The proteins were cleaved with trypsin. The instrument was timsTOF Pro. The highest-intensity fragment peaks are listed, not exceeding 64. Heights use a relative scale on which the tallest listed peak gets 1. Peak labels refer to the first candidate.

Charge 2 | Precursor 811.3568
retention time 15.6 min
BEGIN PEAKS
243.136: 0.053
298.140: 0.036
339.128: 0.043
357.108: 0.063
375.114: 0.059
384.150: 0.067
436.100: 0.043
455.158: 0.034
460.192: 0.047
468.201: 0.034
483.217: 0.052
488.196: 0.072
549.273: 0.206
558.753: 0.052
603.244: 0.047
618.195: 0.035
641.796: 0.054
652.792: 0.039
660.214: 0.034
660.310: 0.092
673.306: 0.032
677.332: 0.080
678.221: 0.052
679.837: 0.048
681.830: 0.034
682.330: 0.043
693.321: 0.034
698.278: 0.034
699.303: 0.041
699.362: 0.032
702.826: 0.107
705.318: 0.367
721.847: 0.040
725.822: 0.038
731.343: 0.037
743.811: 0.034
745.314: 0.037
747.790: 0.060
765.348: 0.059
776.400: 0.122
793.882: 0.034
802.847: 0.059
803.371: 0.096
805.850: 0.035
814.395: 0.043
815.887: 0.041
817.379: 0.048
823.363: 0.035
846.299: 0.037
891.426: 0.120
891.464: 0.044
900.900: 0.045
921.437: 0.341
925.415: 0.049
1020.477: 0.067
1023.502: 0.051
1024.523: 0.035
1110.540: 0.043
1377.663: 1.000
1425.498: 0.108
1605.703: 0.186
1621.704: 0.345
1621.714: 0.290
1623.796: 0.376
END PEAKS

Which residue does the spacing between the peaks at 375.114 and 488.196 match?
The residue matching the gap of 113.082 is leucine or isoleucine (L/I), residue mass 113.084.

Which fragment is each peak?
549.273,y4
677.332,y5 +Q
776.400,y6 +V
891.426,y7 +D
1020.477,y8 +E
375.114,b4
488.196,b5 +I
846.299,b8 +NED
660.310,y5-NH3
558.753,y9-H2O^2
802.847,precursor-NH3^2
1621.704,precursor

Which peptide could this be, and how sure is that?
- GDDSINEDVQSWTR (prob. 99%)

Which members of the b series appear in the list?
b4, b5 and b8.

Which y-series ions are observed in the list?
y4, y5, y6, y7 and y8.

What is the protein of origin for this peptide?
Vacuolar protein sorting-associated protein 54 (VPS54, Q12071), residues 379 to 392.